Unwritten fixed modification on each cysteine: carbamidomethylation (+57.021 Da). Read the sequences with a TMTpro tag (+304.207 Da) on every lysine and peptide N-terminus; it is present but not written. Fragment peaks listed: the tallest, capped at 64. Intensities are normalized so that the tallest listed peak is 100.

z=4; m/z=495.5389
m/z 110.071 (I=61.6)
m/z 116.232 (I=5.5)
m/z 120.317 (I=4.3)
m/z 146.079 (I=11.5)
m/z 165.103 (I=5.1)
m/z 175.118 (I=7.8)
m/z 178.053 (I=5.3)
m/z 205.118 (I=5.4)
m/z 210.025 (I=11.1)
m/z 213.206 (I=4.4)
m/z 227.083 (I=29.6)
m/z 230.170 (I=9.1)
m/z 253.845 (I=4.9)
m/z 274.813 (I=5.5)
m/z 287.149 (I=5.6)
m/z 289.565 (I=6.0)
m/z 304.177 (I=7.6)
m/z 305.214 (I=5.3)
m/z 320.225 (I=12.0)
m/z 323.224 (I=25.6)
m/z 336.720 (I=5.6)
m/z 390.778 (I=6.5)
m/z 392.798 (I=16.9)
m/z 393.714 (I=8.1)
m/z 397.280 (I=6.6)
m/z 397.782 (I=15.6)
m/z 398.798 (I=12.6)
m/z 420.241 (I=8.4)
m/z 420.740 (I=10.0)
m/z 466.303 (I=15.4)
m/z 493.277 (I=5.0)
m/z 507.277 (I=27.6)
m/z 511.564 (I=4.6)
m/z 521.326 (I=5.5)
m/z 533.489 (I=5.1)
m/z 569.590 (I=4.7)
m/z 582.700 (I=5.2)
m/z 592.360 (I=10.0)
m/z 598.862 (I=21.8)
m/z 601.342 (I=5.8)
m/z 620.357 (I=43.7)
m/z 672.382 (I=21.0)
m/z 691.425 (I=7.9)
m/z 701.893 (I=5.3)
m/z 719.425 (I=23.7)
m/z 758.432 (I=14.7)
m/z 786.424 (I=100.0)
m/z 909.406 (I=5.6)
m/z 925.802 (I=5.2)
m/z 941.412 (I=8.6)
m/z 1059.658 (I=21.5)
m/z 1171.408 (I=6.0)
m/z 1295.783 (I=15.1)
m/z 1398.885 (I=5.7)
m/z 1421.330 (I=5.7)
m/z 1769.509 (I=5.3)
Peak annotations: 175.12 is y1 +R; 420.24 is b1 +D; 507.28 is b2 +S; 620.36 is b3 +I; 719.43 is b4 +V; 1059.66 is y7-CH4SO; 1295.78 is y9-CH4SO; 592.36 is a3; 691.43 is a4; 110.07 is Imm-H; 305.21 is cleaved tag
First choice: DSIVHQAGM(+15.99)LKR
Certainty: 90%
Modified residues: oxidation on M9; Chemical formula: C73[13C]14H149N21[15N]4O24S; Monoisotopic mass: 1978.1279 Da; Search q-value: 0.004; Observed mass: 1978.126 Da; Residues whose order the peaks leave open: H5-K11

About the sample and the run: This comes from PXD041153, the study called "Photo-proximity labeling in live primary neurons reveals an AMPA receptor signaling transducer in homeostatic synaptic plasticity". The sample material stems from Rattus norvegicus. Recorded for this sample: material: primary neurons. Proteins were digested with trypsin. Tandem mass spectra were obtained on Orbitrap Exploris 480. Multiply charged fragments may be listed at their singly charged m/z, since the data were charge-deconvoluted.